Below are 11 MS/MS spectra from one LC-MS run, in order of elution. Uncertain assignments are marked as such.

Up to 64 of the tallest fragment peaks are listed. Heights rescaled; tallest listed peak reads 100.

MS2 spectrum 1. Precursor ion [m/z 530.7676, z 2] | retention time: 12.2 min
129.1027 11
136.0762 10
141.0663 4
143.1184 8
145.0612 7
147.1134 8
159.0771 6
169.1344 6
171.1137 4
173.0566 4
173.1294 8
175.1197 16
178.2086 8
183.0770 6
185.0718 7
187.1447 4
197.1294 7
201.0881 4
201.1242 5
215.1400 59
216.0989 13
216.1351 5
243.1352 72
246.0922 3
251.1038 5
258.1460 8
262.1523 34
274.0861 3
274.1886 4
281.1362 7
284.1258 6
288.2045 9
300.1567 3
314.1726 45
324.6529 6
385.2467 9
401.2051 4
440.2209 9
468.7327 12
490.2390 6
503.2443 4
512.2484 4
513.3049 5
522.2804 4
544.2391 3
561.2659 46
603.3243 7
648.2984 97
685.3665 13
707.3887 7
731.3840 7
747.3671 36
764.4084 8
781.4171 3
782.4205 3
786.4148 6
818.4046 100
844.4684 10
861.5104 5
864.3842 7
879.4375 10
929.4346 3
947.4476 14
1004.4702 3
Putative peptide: LEAVSPSDSR
Confidence: very strong
Chemical formula: C43H73N13O18
Matched intensity: 66%
Bonds covered: 7 of 9
Neutral mass: 1059.521 Da
Specificity: one end was not made by the enzyme
Explained peaks: 143.1184 -> int. AV-CO, 171.1137 -> int. AV, 175.1197 -> y1+, 183.0770 -> int. EA-H2O, 201.0881 -> int. EA, 215.1400 -> a2+, 243.1352 -> b2+, 258.1460 -> int. AVS, 262.1523 -> y2+, 281.1362 -> y5++, 300.1567 -> int. EAV, 314.1726 -> b3+, 324.6529 -> y6++, 544.2391 -> y5-NH3+, 561.2659 -> y5+, 648.2984 -> y6+, 747.3671 -> y7+, 818.4046 -> y8+, 929.4346 -> y9-H2O+, 947.4476 -> y9+

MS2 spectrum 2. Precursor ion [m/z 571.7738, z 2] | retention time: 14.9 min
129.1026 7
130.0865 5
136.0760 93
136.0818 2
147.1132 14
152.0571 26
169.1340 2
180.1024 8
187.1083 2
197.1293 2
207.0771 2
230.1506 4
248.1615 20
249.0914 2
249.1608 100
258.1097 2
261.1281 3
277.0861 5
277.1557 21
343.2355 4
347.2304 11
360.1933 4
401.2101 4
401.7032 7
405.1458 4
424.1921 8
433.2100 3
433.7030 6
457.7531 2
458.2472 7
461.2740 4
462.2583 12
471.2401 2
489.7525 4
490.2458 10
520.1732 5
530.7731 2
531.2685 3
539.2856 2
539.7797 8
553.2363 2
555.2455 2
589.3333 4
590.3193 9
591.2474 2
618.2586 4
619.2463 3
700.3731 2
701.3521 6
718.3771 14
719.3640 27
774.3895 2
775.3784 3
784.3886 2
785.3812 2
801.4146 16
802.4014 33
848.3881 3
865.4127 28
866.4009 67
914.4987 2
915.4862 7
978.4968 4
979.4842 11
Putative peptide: YLM[Oxidation]EQN[Deamidated]VTK
Confidence: strong
Not ruled out: YLM[Oxidation]EQ[Deamidated]NVTK (very weak)
Chemical formula: C49H79N11O18S
Matched intensity: 76%
Bonds covered: 8 of 8
Neutral mass: 1141.533 Da
Explained peaks, assuming the first: 129.1026 -> y1-H2O+, 130.0865 -> y1-NH3+, 136.0760 -> imm Y, 147.1132 -> y1+, 230.1506 -> y2-H2O+, 248.1615 -> y2+, 249.0914 -> int. M[Oxidation]E-CO, 249.1608 -> a2+, 258.1097 -> int. EQ, 261.1281 -> int. LM[Oxidation], 277.0861 -> int. M[Oxidation]E, 277.1557 -> b2+, 347.2304 -> y3+, 360.1933 -> b3-CH4SO+, 401.7032 -> y7-CH4SO++, 405.1458 -> int. M[Oxidation]EQ, 424.1921 -> b3+, 433.7030 -> y7++, 458.2472 -> y8-CH4SO++, 462.2583 -> y4+, 490.2458 -> y8++, 520.1732 -> int. M[Oxidation]EQN[Deamidated], 539.7797 -> p-CH4SO++, 553.2363 -> b4+, 590.3193 -> y5+, 701.3521 -> y6-H2O+, 719.3640 -> y6+, 802.4014 -> y7-CH4SO+, 848.3881 -> y7-H2O+, 866.4009 -> y7+, 915.4862 -> y8-CH4SO+, 979.4842 -> y8+

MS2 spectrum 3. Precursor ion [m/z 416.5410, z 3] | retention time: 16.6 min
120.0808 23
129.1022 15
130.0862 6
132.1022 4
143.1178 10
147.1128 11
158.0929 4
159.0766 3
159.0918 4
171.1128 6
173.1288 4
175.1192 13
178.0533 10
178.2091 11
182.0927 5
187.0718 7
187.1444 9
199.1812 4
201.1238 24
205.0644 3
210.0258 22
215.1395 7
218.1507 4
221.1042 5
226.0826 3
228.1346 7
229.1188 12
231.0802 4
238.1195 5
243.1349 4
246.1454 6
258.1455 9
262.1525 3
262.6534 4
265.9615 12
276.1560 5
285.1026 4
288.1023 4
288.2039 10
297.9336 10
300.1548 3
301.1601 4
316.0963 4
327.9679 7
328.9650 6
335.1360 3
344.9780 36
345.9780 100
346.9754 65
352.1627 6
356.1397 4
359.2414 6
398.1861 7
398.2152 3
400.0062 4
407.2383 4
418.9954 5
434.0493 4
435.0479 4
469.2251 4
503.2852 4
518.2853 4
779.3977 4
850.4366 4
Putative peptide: IM[Oxidation]HAFENLEK
Confidence: weak
Not ruled out: IMH[Oxidation]AFENLEK (very weak)
Neutral mass: 1246.601 Da
Explained peaks, assuming the first: 120.0808 -> imm F, 129.1022 -> y1-H2O+, 130.0862 -> y1-NH3+, 147.1128 -> y1+, 258.1455 -> y2-H2O+, 276.1560 -> y2+, 398.1861 -> b3+, 469.2251 -> b4+, 503.2852 -> y4+, 779.3977 -> y6+, 850.4366 -> y7+

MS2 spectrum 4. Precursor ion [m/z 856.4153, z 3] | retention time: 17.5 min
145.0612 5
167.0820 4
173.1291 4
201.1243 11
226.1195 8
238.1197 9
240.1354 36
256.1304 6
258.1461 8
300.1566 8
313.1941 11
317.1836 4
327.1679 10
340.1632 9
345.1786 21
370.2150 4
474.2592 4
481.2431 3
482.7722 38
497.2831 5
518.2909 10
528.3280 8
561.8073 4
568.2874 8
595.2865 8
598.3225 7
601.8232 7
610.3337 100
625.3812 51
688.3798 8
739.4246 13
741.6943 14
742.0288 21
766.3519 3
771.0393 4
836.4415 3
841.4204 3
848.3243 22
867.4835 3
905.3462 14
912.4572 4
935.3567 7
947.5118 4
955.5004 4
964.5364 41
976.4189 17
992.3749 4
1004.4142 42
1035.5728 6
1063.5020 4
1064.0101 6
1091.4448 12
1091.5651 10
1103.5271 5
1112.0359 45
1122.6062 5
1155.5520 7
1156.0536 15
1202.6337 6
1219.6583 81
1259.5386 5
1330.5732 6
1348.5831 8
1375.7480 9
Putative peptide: GSLSPGGERAC[Trioxidation]EGVPSAPQNPPQRK
Confidence: strong
Chemical formula: C104H171N35O39S
Matched intensity: 76%
Bonds covered: 15 of 24
Neutral mass: 2566.224 Da
Explained peaks: 145.0612 -> b2+, 173.1291 -> int. SL-CO, 201.1243 -> int. SL, 226.1195 -> int. PQ, 238.1197 -> int. PSA-H2O, 240.1354 -> b3-H2O+, 256.1304 -> int. PSA, 258.1461 -> b3+, 313.1941 -> y5++, 317.1836 -> a4+, 327.1679 -> b4-H2O+, 340.1632 -> int. PQN, 345.1786 -> b4+, 370.2150 -> y6++, 474.2592 -> y8-NH3++, 481.2431 -> b6-H2O+, 482.7722 -> y8++, 518.2909 -> y9++, 528.3280 -> y4+, 561.8073 -> y10++, 568.2874 -> int. PGGERA, 595.2865 -> int. PSAPQN, 601.8232 -> y11-NH3++, 610.3337 -> y11++, 625.3812 -> y5+, 688.3798 -> y13++, 739.4246 -> y6+, 841.4204 -> b9+, 867.4835 -> y7+, 912.4572 -> b10+, 947.5118 -> y8-NH3+, 964.5364 -> y8+, 1035.5728 -> y9+, 1063.5020 -> y20++, 1064.0101 -> y20++ isotope, 1103.5271 -> y21-NH3++, 1112.0359 -> y21++, 1122.6062 -> y10+, 1155.5520 -> y22++, 1156.0536 -> y22++ isotope, 1202.6337 -> y11-NH3+, 1219.6583 -> y11+, 1330.5732 -> b14-H2O+, 1348.5831 -> b14+, 1375.7480 -> y13+

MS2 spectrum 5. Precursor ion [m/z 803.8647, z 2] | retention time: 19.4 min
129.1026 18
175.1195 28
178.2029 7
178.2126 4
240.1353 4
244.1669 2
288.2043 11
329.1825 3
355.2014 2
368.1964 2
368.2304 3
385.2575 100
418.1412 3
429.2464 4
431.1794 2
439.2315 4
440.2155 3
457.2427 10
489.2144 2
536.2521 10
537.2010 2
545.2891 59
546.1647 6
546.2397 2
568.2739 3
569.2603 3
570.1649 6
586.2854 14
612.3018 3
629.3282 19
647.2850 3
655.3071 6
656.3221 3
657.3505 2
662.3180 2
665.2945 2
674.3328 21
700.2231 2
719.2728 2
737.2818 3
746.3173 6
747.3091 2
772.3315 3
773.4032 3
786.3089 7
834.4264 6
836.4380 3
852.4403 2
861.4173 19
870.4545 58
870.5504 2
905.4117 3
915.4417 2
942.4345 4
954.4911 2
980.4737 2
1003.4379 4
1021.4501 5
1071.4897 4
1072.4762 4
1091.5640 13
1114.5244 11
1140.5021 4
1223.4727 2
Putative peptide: AEKQEC[Carbamidomethyl]PVEC[Trioxidation]PLR
Confidence: strong
Chemical formula: C64H107N19O25S2
Matched intensity: 45%
Bonds covered: 9 of 12
Neutral mass: 1605.715 Da
Explained peaks: 175.1195 -> y1+, 288.2043 -> y2+, 329.1825 -> b3+, 368.2304 -> y3-NH3+, 385.2575 -> y3+, 418.1412 -> int. QEC[Carbamidomethyl], 429.2464 -> a4+, 439.2315 -> b4-H2O+, 440.2155 -> b4-NH3+, 457.2427 -> b4+, 536.2521 -> y4+, 546.2397 -> int. KQEC[Carbamidomethyl], 568.2739 -> b5-H2O+, 569.2603 -> b5-NH3+, 586.2854 -> b5+, 647.2850 -> y5-H2O+, 665.2945 -> y5+, 746.3173 -> b6+, 861.4173 -> y7+, 942.4345 -> b8+, 1003.4379 -> y8-H2O+, 1021.4501 -> y8+, 1071.4897 -> b9+

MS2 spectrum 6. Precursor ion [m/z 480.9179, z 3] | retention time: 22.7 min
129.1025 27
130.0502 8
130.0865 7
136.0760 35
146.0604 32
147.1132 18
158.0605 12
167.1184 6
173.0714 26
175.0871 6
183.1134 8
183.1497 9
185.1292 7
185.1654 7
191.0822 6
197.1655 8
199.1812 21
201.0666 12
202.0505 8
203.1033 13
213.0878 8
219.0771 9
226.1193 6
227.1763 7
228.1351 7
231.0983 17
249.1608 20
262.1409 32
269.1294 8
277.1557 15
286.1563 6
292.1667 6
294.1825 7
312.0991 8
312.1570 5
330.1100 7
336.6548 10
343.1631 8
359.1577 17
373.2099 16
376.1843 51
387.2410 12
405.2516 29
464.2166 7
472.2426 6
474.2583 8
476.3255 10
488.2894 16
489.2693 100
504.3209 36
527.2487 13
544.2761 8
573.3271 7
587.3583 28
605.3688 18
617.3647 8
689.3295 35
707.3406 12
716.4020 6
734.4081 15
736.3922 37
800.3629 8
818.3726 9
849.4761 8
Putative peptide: KYLVTEW[Dioxidation]LNDK
Confidence: strong
Chemical formula: C66H101N15O21
Matched intensity: 62%
Bonds covered: 9 of 10
Neutral mass: 1439.732 Da
Explained peaks: 129.1025 -> y1-H2O+, 130.0865 -> y1-NH3+, 136.0760 -> imm Y, 147.1132 -> y1+, 203.1033 -> int. TE-CO, 213.0878 -> int. TE-H2O, 228.1351 -> int. LN, 231.0983 -> int. TE, 249.1608 -> int. YL-CO, 262.1409 -> y2+, 277.1557 -> int. YL, 292.1667 -> b2+, 294.1825 -> b5-H2O++, 343.1631 -> int. LND, 359.1577 -> y3-NH3+, 376.1843 -> y3+, 387.2410 -> b3-H2O+, 405.2516 -> b3+, 472.2426 -> y4-NH3+, 476.3255 -> a4+, 489.2693 -> y4+, 504.3209 -> b4+, 587.3583 -> b5-H2O+, 605.3688 -> b5+, 689.3295 -> y5-H2O+, 707.3406 -> y5+, 716.4020 -> b6-H2O+, 734.4081 -> b6+, 818.3726 -> y6-H2O+

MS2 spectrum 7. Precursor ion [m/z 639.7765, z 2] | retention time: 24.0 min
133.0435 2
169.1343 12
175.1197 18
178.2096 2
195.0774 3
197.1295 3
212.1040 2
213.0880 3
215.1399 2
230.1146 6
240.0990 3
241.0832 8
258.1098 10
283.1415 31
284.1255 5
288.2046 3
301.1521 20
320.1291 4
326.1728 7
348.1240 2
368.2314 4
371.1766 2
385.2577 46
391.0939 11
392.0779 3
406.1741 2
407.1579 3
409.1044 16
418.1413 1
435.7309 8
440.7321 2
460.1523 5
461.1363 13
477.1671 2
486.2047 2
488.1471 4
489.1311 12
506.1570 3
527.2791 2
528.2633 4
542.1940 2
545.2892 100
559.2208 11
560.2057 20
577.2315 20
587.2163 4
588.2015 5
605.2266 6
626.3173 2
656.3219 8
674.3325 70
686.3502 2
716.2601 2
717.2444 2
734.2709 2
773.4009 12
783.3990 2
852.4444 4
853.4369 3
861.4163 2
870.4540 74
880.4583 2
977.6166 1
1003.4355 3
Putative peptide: QEC[Trioxidation]PVEC[Carbamidomethyl]PLR
Confidence: strong
Chemical formula: C50H83N15O20S2
Matched intensity: 78%
Bonds covered: 8 of 9
Neutral mass: 1277.538 Da
Explained peaks: 133.0435 -> imm C(cam), 169.1343 -> int. PV-CO, 175.1197 -> y1+, 197.1295 -> int. PV, 230.1146 -> a2+, 240.0990 -> b2-H2O+, 241.0832 -> b2-NH3+, 258.1098 -> b2+, 288.2046 -> y2+, 326.1728 -> int. PVE, 348.1240 -> int. C[Trioxidation]PV, 368.2314 -> y3-NH3+, 371.1766 -> int. C[Carbamidomethyl]PL, 385.2577 -> y3+, 391.0939 -> b3-H2O+, 392.0779 -> b3-NH3+, 409.1044 -> b3+, 435.7309 -> y7++, 477.1671 -> int. EC[Trioxidation]PV, 486.2047 -> int. PVEC[Carbamidomethyl], 488.1471 -> b4-H2O+, 489.1311 -> b4-NH3+, 506.1570 -> b4+, 527.2791 -> y4-H2O+, 528.2633 -> y4-NH3+, 545.2892 -> y4+, 577.2315 -> a5+, 587.2163 -> b5-H2O+, 588.2015 -> b5-NH3+, 605.2266 -> b5+, 656.3219 -> y5-H2O+, 674.3325 -> y5+, 716.2601 -> b6-H2O+, 717.2444 -> b6-NH3+, 734.2709 -> b6+, 773.4009 -> y6+, 852.4444 -> y7-H2O+, 870.4540 -> y7+, 1003.4355 -> y8-H2O+

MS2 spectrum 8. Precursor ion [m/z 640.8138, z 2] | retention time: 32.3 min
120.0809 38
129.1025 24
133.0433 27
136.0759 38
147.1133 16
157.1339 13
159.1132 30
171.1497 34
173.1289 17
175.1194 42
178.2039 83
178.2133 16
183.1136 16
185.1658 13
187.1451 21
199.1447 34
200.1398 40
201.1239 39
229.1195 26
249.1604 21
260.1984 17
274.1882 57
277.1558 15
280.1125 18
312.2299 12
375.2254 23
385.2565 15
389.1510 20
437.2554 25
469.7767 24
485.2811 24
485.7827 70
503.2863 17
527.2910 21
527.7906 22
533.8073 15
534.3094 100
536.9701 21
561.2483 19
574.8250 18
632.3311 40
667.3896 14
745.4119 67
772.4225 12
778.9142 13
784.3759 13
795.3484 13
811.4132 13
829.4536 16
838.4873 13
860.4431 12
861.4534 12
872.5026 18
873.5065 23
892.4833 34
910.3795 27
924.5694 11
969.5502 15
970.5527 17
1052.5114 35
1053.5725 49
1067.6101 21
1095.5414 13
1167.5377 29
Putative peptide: LN[Deamidated]C[Carbamidomethyl]FLEQDLK
Confidence: very strong
Chemical formula: C56H89N13O19S
Matched intensity: 27%
Bonds covered: 9 of 9
Neutral mass: 1279.613 Da
Explained peaks: 120.0809 -> imm F, 129.1025 -> y1-H2O+, 133.0433 -> imm C(cam), 147.1133 -> y1+, 201.1239 -> a2+, 229.1195 -> b2+, 260.1984 -> y2+, 375.2254 -> y3+, 389.1510 -> b3+, 503.2863 -> y4+, 632.3311 -> y5+, 745.4119 -> y6+, 892.4833 -> y7+, 1052.5114 -> y8+, 1167.5377 -> y9+

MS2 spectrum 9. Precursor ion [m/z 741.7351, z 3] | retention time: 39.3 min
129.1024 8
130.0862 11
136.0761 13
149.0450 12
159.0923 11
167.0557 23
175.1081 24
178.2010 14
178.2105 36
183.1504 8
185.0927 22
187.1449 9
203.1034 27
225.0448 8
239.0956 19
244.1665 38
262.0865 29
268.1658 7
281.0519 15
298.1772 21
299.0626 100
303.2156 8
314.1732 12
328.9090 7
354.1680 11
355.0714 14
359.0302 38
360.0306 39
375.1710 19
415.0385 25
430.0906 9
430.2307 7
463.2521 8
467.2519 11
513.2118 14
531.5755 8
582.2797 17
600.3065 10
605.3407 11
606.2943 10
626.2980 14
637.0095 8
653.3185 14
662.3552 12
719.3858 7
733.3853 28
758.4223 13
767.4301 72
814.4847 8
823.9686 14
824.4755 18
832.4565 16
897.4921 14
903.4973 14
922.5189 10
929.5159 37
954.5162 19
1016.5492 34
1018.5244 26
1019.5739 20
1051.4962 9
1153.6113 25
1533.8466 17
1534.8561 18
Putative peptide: TTLNM[Oxidation]LPGLIHSPLIC[Carbamidomethyl]TTPK
Confidence: very strong
Chemical formula: C98H167N25O29S2
Matched intensity: 43%
Bonds covered: 12 of 19
Neutral mass: 2222.183 Da
Specificity: one end was not made by the enzyme
Explained peaks: 129.1024 -> y1-H2O+, 130.0862 -> y1-NH3+, 175.1081 -> a2+, 185.0927 -> b2-H2O+, 203.1034 -> b2+, 244.1665 -> y2+, 268.1658 -> int. LPG, 298.1772 -> b3-H2O+, 375.1710 -> int. LNM[Oxidation], 430.2307 -> b4+, 605.3407 -> int. PGLIHS, 606.2943 -> y5+, 719.3858 -> y6+, 758.4223 -> y14-H2O++, 767.4301 -> y14++, 823.9686 -> y15++, 824.4755 -> y15++ isotope, 832.4565 -> y7+, 897.4921 -> y16++, 922.5189 -> y17-CH4SO++, 929.5159 -> y8+, 954.5162 -> y17++, 1016.5492 -> y9+, 1153.6113 -> y10+, 1533.8466 -> y14+, 1534.8561 -> y14+ isotope

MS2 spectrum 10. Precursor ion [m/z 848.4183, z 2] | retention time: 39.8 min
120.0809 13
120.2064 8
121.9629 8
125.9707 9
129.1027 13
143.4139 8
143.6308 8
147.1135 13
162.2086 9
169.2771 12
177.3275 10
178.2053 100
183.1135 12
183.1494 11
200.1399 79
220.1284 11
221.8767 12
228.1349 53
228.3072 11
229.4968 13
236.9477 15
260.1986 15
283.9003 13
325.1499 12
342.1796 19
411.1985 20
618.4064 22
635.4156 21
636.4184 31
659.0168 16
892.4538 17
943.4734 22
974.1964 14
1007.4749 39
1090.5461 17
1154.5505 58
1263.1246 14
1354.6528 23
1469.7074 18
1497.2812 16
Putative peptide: NLNSLFN[Deamidated]NM[Oxidation]EELIK
Confidence: strong
Chemical formula: C73H118N18O26S
Matched intensity: 49%
Bonds covered: 7 of 13
Neutral mass: 1694.822 Da
Explained peaks: 120.0809 -> imm F, 129.1027 -> y1-H2O+, 147.1135 -> y1+, 200.1399 -> a2+, 228.1349 -> b2+, 260.1986 -> y2+, 325.1499 -> b3-NH3+, 342.1796 -> b3+, 411.1985 -> b4-H2O+, 892.4538 -> y7+, 943.4734 -> y8-CH4SO+, 1007.4749 -> y8+, 1090.5461 -> y9-CH4SO+, 1154.5505 -> y9+, 1354.6528 -> y11+

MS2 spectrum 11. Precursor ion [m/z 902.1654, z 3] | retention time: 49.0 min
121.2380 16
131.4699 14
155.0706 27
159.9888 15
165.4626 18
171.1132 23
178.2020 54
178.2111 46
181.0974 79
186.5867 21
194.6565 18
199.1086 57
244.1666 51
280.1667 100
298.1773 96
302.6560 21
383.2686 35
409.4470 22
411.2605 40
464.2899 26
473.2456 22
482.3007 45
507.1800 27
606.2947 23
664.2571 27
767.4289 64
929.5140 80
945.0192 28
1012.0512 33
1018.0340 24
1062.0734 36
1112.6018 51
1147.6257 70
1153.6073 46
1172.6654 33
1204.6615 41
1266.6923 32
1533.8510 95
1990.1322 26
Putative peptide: PTVLATTLNM[Oxidation]LPGLIHSPLIC[Carbamidomethyl]TTPK
Confidence: strong
Chemical formula: C121H206N30O35S2
Matched intensity: 61%
Bonds covered: 10 of 24
Neutral mass: 2703.474 Da
Specificity: one end was not made by the enzyme
Explained peaks: 171.1132 -> a2+, 181.0974 -> b2-H2O+, 199.1086 -> b2+, 244.1666 -> y2+, 280.1667 -> b3-H2O+, 298.1773 -> b3+, 383.2686 -> a4+, 411.2605 -> b4+, 464.2899 -> b5-H2O+, 482.3007 -> b5+, 606.2947 -> y5+, 767.4289 -> y14++, 929.5140 -> y8+, 1147.6257 -> y21++, 1153.6073 -> y10+, 1266.6923 -> y11+, 1533.8510 -> y14+

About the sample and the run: The sample was obtained from Homo sapiens. Anti-FLAG immunoprecipitation of SETD5, SDS-PAGE band excision, in-gel tryptic digestion; nanoLC C18 on an Orbitrap Fusion Lumos with HCD and oxonium-ion-triggered EThcD, data-dependent acquisition. Sample details: material: cells; genotype: overexpression of Flag-tagged SETD5 and OGT; treatment: Thiamet-G (OGA inhibitor); extract: anti-FLAG immunoprecipitation, SETD5 gel band in-gel tryptic digest. The peptides come from proteins digested with trypsin. Fragment spectra were generated by HCD and measured on Orbitrap Fusion Lumos.